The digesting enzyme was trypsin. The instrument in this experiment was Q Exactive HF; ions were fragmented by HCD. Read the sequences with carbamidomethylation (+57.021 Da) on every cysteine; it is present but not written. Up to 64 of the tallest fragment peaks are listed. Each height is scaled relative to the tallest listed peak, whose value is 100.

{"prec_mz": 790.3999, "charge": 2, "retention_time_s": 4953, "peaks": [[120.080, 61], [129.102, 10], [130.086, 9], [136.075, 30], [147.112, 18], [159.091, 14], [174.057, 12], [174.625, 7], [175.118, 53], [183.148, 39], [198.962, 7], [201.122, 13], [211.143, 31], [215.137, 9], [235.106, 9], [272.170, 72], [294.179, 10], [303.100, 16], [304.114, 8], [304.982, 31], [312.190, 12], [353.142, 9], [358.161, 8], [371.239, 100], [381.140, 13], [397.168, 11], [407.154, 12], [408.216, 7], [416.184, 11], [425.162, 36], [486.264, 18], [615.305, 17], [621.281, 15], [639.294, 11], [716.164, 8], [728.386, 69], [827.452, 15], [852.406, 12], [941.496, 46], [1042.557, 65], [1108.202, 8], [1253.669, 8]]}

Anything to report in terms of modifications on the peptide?
Yes, report cyclisation to pyroglutamate on the N-terminus.

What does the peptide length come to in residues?
The peptide has 14 residues.

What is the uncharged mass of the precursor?
Multiplying (m/z − 1.00728) by 2 gives a neutral mass of 1578.785 Da.

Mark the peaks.
y1 (175.118); y2 (272.170); y3 (371.239); y4 (486.264); y5 (615.305); y6 (728.386); y7 (827.452); y8 (941.496); y9 (1042.557); b4 (425.162); b6 (639.294); b8 (852.406); b4-H2O (407.154); b6-H2O (621.281); a4 (397.168); internal-PL-CO (183.148); internal-PL (211.143); internal-LT (215.137); internal-TPL-H2O (294.179); internal-TPL (312.190); internal-LED (358.161)

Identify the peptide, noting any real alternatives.
[Gln->pyro-Glu]-QDTPLTNVLEDVPR
Confidence: secure

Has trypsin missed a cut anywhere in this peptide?
No missed cleavages.